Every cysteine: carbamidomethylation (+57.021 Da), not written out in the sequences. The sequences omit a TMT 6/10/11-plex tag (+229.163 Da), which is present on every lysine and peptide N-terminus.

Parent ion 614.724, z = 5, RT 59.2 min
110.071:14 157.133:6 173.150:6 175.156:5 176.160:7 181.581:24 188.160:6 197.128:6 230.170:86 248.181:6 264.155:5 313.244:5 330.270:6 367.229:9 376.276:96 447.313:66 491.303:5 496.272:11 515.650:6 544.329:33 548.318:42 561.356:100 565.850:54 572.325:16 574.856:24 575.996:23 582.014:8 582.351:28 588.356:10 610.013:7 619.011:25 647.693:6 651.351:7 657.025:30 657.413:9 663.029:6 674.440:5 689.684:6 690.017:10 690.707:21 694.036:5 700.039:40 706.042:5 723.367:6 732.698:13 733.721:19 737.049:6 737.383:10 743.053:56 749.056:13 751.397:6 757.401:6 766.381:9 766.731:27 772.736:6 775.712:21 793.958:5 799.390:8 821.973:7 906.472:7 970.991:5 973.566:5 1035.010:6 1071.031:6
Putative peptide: HETSKKEDT(ph)ENEEAINAK
P(correct): 75%
Other candidates: HETS(ph)KKEDTENEEAINAK, probability 10%; HET(ph)SKKEDTENEEAINAK, probability 10%
The fragments leave the site open.
From protein: AP2/ERF domain-containing protein PFD0985w (PFD0985w, Q8I1N6)
Protein positions: 687-704
Taxon: Plasmodium falciparum
Precursor neutral mass: 3068.584 Da
Peak annotations, taking the likeliest candidate: immonium H 110.071, intact tag 230.170, b1 367.229, y1 376.276, y2 447.313, b2 496.272, y3-NH3 544.329, b8+++ 548.318, y3 561.356, y4-NH3 657.413, y4 674.440, b11+++ 689.684, b11+++ isotope 690.017, b12+++ 732.698, b13+++ 775.712, b14+++ 799.390, b8++ 821.973

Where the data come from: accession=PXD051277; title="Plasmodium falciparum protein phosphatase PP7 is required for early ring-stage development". The biological material was derived from Plasmodium falciparum 3D7. Proteins were proteolysed with trypsin. The fragmentation method was HCD, and the measurements were made on Orbitrap Eclipse.